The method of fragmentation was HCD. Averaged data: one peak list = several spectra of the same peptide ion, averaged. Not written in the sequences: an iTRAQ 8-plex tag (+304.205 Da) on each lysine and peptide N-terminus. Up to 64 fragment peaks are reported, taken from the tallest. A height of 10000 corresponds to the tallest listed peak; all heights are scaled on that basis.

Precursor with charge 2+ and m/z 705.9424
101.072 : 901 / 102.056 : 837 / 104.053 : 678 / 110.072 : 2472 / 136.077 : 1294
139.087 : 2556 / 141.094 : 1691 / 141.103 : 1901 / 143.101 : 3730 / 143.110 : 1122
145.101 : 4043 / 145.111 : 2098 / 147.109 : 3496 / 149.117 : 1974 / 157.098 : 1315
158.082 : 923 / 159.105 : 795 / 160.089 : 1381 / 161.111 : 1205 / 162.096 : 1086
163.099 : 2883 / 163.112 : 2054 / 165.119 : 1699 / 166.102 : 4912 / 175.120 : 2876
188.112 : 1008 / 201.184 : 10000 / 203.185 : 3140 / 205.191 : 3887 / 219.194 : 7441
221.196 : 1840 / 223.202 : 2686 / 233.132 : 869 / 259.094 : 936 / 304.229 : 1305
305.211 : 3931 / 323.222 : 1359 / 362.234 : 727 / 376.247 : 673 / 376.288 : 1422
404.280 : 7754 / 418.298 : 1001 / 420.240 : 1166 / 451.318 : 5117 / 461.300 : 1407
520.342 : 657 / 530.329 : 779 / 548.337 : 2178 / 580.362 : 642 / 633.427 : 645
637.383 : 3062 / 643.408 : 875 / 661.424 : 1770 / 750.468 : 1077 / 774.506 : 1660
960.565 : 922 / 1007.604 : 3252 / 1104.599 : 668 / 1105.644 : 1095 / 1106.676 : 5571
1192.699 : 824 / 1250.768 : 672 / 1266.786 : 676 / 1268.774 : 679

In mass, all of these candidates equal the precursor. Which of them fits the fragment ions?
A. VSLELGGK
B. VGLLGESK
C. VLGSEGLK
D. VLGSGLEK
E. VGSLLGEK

Best fit: E

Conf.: almost certain, 99%
Marked peaks: {"imm(E)": 102.056, "tag ion": 305.211, "a1+": 376.288, "b1+": 404.280, "y1+": 451.318, "b2+": 461.300, "a3+": 520.342, "b3-H2O+": 530.329, "b3+": 548.337, "y2+": 580.362, "a4+": 633.427, "y3+": 637.383, "b4-H2O+": 643.408, "b4+": 661.424, "y4+": 750.468, "b5+": 774.506, "b7+": 960.565, "y7+": 1007.604}